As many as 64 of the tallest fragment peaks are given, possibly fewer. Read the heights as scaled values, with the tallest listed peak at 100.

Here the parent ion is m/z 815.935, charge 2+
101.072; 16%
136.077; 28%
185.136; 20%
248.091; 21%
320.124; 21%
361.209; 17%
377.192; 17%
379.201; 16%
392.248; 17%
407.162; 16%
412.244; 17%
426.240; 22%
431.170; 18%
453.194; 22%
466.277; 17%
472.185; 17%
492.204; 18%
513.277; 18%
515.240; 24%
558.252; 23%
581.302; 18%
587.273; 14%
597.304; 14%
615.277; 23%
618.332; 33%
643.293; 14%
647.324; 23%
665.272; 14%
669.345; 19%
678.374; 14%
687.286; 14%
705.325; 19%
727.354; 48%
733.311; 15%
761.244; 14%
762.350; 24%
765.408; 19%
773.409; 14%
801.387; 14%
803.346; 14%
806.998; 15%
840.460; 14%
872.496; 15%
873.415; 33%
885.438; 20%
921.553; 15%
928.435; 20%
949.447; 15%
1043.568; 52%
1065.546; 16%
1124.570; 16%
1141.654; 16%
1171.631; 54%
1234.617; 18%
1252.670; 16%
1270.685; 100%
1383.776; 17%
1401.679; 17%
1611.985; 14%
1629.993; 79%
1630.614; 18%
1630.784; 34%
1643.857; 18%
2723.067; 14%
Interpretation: GFGDLKSPAGLQVLND
Probability: 90%
Runners-up: none
Chemical formula: C72H115N19O24
Calculated mass: 1629.8362 Da
Intensity explained: 26%
Backbone bonds with an ion: 6 of 15
Protein: Elongation factor 1-beta (EEF1B2, P24534)
Protein positions: 2-17
Order not fixed by the main ion series: G1-L5, S7-L11, N15-D16
Peaks accounted for: b13 = 1270.69, b12 = 1171.63, b11 = 1043.57, b6 = 618.33, int. FGD = 320.12, y2 = 248.09, b11-H2O²⁺ = 513.28, b14 = 1383.78, b13-H2O = 1252.67, y11 = 1141.65, imm Q = 101.07

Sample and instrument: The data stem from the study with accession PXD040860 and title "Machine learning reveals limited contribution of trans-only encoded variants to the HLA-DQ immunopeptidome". Source species: Homo sapiens. HLA-DQ-bound peptides were purified with an HLA-DQ-specific antibody from 16 HLA-homozygous B lymphoblastoid cell lines covering 14 frequent HLA-DQ molecules. The data were used to train and evaluate a peptide presentation predictor and to test whether trans-only HLA-DQ alpha/beta variants contribute to the HLA-DQ immunopeptidome. Each cell line's eluate was fractionated by reversed-phase HPLC, and each fraction was run separately. Recorded for this sample: run type: fraction series; strain: IHW09075; material: HLA-homozygous B lymphoblastoid cells; medium: RPMI with 15% fetal bovine serum and sodium pyruvate; extract: HLA-DQ-bound peptides (SPVL3 antibody affinity eluate); fraction: RP-HPLC fraction 22. Note that the peptides were measured with no protease digestion. Note that the instrument was TripleTOF 5600.